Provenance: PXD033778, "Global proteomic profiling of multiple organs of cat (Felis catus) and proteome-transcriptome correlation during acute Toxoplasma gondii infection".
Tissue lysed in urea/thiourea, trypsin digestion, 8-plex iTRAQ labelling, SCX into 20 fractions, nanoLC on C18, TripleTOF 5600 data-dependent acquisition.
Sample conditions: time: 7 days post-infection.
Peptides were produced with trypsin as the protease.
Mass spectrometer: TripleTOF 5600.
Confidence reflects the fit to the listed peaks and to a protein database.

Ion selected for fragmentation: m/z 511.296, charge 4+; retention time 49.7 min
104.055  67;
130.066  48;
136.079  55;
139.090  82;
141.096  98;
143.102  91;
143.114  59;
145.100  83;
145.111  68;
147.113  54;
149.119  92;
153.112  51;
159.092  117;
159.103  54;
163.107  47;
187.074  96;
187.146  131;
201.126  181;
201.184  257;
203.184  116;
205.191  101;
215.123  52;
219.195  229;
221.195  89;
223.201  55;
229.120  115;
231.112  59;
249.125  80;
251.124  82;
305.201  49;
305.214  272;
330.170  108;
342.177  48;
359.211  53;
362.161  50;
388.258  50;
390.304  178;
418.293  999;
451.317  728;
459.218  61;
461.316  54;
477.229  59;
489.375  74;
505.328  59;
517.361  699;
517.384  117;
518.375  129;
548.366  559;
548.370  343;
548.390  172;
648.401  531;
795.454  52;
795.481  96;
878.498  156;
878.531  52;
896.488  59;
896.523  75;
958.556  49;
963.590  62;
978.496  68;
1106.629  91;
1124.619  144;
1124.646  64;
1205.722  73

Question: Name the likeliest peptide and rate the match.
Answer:
- (+304.21)-IVMFTIDIGEAPK(+304.21) (0.99)

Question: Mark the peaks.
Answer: 104.055 [imm(M)], 231.112 [internal FT-H2O], 249.125 [internal FT], 305.214 [intact tag], 390.304 [a1], 418.293 [b1], 451.317 [y1], 489.375 [a2], 517.361 [b2], 548.370 [y2], 648.401 [b3], 795.481 [b4], 878.498 [b5-H2O], 896.523 [b5], 1106.629 [b7-H2O], 1124.646 [b7]

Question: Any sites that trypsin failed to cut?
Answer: None present.

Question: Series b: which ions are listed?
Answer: b1, b2, b3, b4, b5 and b7.

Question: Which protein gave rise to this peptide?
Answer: GOLD domain-containing protein (TMED2, A0ABI7ZMR5), residues 105 to 117.